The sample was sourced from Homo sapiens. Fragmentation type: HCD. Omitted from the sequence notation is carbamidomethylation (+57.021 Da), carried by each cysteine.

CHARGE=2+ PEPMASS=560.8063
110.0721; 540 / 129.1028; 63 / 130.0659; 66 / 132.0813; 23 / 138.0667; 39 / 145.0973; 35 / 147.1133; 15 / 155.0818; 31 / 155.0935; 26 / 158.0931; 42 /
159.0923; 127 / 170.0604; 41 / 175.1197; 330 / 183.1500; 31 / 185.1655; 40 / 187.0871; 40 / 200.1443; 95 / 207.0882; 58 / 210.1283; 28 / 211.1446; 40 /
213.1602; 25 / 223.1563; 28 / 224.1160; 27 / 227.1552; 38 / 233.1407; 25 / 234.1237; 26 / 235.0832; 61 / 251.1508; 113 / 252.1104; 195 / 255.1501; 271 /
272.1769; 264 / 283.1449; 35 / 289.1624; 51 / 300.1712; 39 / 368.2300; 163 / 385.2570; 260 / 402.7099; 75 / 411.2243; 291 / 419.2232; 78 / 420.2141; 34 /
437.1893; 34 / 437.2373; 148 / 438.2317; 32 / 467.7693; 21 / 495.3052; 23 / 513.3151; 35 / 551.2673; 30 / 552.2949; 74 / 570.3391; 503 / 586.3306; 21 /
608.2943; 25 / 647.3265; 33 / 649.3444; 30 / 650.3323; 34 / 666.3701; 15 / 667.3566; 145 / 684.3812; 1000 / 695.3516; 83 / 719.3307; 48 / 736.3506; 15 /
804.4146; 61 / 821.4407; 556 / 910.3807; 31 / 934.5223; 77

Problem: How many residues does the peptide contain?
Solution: 9 amino acid residues.

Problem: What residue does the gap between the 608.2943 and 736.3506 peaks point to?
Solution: For a gap of 128.0563, the match is glutamine (Q), with residue mass 128.0586.

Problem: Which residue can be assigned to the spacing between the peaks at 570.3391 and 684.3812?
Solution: The gap amounts to 114.0421; the matching residue is asparagine (N) at residue mass 114.0429.

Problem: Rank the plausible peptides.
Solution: {"WLHNGQPLR": "confident"}

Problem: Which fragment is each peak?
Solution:
ion	m/z
y(1)	175.1197
y(3)	385.2570
y(4)	513.3151
y(5)	570.3391
y(6)	684.3812
y(7)	821.4407
y(7)^2+	411.2243
y(8)	934.5223
y(8)^2+	467.7693
b(2)	300.1712
b(3)	437.2373
b(4)	551.2673
b(5)	608.2943
b(6)	736.3506
y(1)-NH3	158.0931
y(3)-NH3	368.2300
y(4)-H2O	495.3052
y(6)-NH3	667.3566
y(7)-NH3	804.4146
y(7)-NH3^2+	402.7099
b(3)-H2O	419.2232
b(6)-NH3	719.3307
a(2)	272.1769
parent-NH3^2+	552.2949
internal PL-CO	183.1500
internal PL	211.1446
internal LH-CO	223.1563
internal HN-CO	224.1160
internal LH	251.1508
internal HN	252.1104
internal HNGQ	437.1893
immonium H	110.0721
immonium W	159.0923

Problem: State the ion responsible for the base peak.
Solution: m/z: 684.3812 | Ion: y(6) | Description: the last 6 residues (NGQPLR), charge 1+

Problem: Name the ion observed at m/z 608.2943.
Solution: m/z 608.2943 corresponds to b(5), i.e. the first 5 residues (WLHNG), charge 1+.

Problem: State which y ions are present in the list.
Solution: y1, y3, y4, y5, y6, y7 and y8.